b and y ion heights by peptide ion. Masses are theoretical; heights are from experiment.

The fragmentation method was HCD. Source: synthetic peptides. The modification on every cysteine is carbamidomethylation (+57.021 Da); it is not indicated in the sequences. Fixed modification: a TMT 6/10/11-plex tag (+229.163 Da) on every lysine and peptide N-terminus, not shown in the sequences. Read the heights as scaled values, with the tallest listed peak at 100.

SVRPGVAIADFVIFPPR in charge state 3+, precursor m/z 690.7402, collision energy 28
598.353	100	b10++
721.422	50	b12++
777.964	25	b13++
875.514	25	y7

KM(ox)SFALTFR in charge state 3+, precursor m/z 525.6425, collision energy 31
175.119	100	y1
294.218	34	b1++
322.187	7	y2
367.735	12	b2++
411.251	12	b3++
423.235	6	y3
484.786	14	b4++
520.304	47	b5++
536.319	8	y4
576.846	37	b6++
587.428	1	b1
607.356	12	y5
627.370	54	b7++
700.904	15	b8++
754.425	23	y6
841.457	11	y7
988.492	3	y8

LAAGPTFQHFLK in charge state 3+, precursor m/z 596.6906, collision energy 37
343.254	20	b1
376.276	69	y1
387.247	22	y4++
414.291	22	b2
485.328	33	b3
489.360	92	y2
524.811	2	y6++
542.350	61	b4
576.822	9	b9++
636.428	100	y3
639.403	2	b5
650.356	4	b10++
652.372	3	y9++
740.450	50	b6
773.487	36	y4
887.519	25	b7
901.546	6	y5
1015.577	40	b8
1048.614	2	y6
1303.736	1	y9

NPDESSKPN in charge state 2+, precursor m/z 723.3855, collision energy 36
133.061	1	y1
230.114	12	y2
344.213	100	b1
441.266	6	b2
551.783	2	y8++
556.293	30	b3
587.371	6	y3
608.832	48	b7++
657.359	8	b8++
674.403	7	y4
685.335	10	b4
761.435	8	y5
772.367	5	b5
859.399	6	b6
890.478	12	y6
1102.558	24	y8

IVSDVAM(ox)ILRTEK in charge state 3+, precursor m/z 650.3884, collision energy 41
253.163	4	y2++
343.254	67	b1
376.276	42	y1
381.737	4	y4++
438.279	8	y5++
442.323	29	b2
494.821	12	y6++
505.318	25	y2
529.355	8	b3
606.366	58	y3
644.382	100	b4
653.392	8	y9++
722.923	21	b11++
743.450	38	b5
762.467	4	y4
803.955	4	y12++
814.487	38	b6
875.551	4	y5
961.523	4	b7

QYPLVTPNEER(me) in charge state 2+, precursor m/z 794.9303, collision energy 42
189.135	39	y1
318.177	27	y2
358.229	100	b1
447.220	2	y3
521.292	38	b2
561.263	1	y4
618.345	5	b3
658.315	10	y5
731.429	17	b4
759.363	5	y6
830.497	7	b5
858.432	4	y7
931.545	3	b6
971.516	3	y8
1068.568	15	y9
1231.632	4	y10

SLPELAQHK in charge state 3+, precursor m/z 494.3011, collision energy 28
257.171	76	y2++
317.202	2	b1
321.200	17	y3++
356.719	30	y4++
376.276	78	y1
413.261	34	y5++
430.286	25	b2
513.335	100	y2
526.309	8	y7++
553.314	16	b8++
641.393	24	y3
656.382	97	b4
712.430	12	y4
769.466	41	b5
840.503	43	b6
968.561	29	b7

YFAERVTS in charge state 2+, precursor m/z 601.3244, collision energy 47
106.050	4	y1
207.098	15	y2
393.234	80	b1
448.745	16	b5++
462.267	23	y4
498.279	4	b6++
540.302	100	b2
591.310	5	y5
611.339	76	b3
662.347	7	y6
740.382	50	b4
809.415	12	y7
896.483	5	b5

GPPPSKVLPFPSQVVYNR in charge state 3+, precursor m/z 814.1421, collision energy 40
175.119	35	y1
287.192	100	b1
289.162	9	y2
384.244	34	b2
452.225	12	y3
481.297	3	b3
481.756	2	y8++
511.824	65	b6++
551.294	11	y4
561.358	57	b7++
578.350	1	b4
617.900	41	b8++
650.362	6	y5
665.382	7	b5
666.426	4	b9++
739.960	12	b10++
778.421	4	y6
832.003	3	b12++
896.032	2	b13++
962.505	24	y8
980.565	1	y15++
1022.640	2	b6
1029.091	4	y16++
1076.632	1	b16++
1109.574	4	y9
1206.627	31	y10
1234.792	2	b8
1319.711	7	y11
1418.779	2	y12

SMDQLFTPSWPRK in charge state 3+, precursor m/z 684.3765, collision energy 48
315.218	4	y3++
317.202	30	b1
376.276	58	y1
408.258	2	y4++
448.243	16	b2
500.301	7	y6++
532.377	1	y2
563.270	100	b3
629.430	7	y3
691.328	69	b4
804.412	24	b5
815.509	2	y4
902.541	2	y5
951.481	6	b6
999.594	9	y6
1052.528	2	b7
1100.641	3	y7
1247.710	4	y8

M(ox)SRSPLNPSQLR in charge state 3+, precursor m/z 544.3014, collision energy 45
175.119	100	y1
288.203	12	y2
300.677	7	y5++
310.673	4	b3++
354.189	2	b4++
377.206	3	b1
416.262	13	y3
459.257	6	b6++
462.767	3	y8++
464.238	2	b2
503.294	23	y4
516.279	8	b7++
584.333	37	y10++
600.346	84	y5
620.339	2	b3
627.849	21	y11++
714.389	37	y6
827.473	12	y7
924.526	38	y8
1011.558	18	y9

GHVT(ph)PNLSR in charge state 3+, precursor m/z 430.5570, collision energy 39
175.119	17	y1
212.629	22	b2++
262.151	9	y2
287.192	21	b1
293.669	8	y5++
375.235	11	y3
424.251	100	b2
489.278	23	y4
523.319	6	b3
586.331	39	y5